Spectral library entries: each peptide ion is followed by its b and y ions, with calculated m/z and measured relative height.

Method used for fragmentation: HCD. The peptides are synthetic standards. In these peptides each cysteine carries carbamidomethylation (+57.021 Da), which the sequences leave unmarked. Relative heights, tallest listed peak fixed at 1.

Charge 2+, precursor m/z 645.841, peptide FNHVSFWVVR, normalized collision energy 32
BEGIN PEAKS
175.119 ... 0.170 [y1]
262.119 ... 0.040 [b2]
274.187 ... 0.030 [y2]
399.178 ... 0.410 [b3]
498.246 ... 0.090 [b4]
515.285 ... 0.400 [y8²⁺]
559.335 ... 0.080 [y4]
572.307 ... 0.070 [y9²⁺]
706.404 ... 0.120 [y5]
732.346 ... 0.020 [b6]
793.436 ... 1.000 [y6]
892.504 ... 0.520 [y7]
1029.563 ... 0.150 [y8]
END PEAKS

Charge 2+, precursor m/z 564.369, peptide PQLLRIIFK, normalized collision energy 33
BEGIN PEAKS
147.113 ... 0.450 [y1]
226.119 ... 0.600 [b2]
294.181 ... 0.410 [y2]
304.698 ... 0.120 [b5²⁺]
339.203 ... 0.140 [b3]
361.240 ... 0.290 [b6²⁺]
407.265 ... 0.070 [y3]
417.782 ... 0.160 [b7²⁺]
491.316 ... 0.080 [b8²⁺]
515.842 ... 0.190 [y8²⁺]
608.388 ... 0.150 [b5]
676.450 ... 0.100 [y5]
721.472 ... 0.260 [b6]
789.535 ... 0.230 [y6]
834.556 ... 0.640 [b7]
902.619 ... 1.000 [y7]
981.624 ... 0.410 [b8]
1030.677 ... 0.510 [y8]
END PEAKS

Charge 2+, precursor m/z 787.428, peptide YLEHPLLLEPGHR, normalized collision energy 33
BEGIN PEAKS
175.119 ... 0.100 [y1]
277.155 ... 0.080 [b2]
312.178 ... 0.030 [y2]
369.199 ... 0.030 [y3]
406.197 ... 0.030 [b3]
466.252 ... 0.380 [y4]
516.303 ... 0.050 [y9²⁺]
543.256 ... 0.200 [b4]
584.833 ... 0.110 [y10²⁺]
595.295 ... 0.070 [y5]
640.309 ... 0.020 [b5]
649.354 ... 0.020 [y11²⁺]
705.896 ... 0.020 [y12²⁺]
708.379 ... 0.110 [y6]
753.393 ... 0.030 [b6]
821.463 ... 0.120 [y7]
866.477 ... 0.030 [b7]
934.547 ... 0.100 [y8]
979.561 ... 0.020 [b8]
1031.600 ... 1.000 [y9]
1108.604 ... 0.040 [b9]
1168.659 ... 0.050 [y10]
1297.701 ... 0.040 [y11]
END PEAKS

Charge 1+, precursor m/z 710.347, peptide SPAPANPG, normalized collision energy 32
BEGIN PEAKS
173.092 ... 0.290 [y2]
185.092 ... 0.180 [b2]
256.129 ... 0.340 [b3]
287.135 ... 0.230 [y3]
353.182 ... 0.110 [b4]
424.219 ... 0.330 [b5]
455.225 ... 1.000 [y5]
526.262 ... 0.090 [y6]
538.262 ... 0.720 [b6]
END PEAKS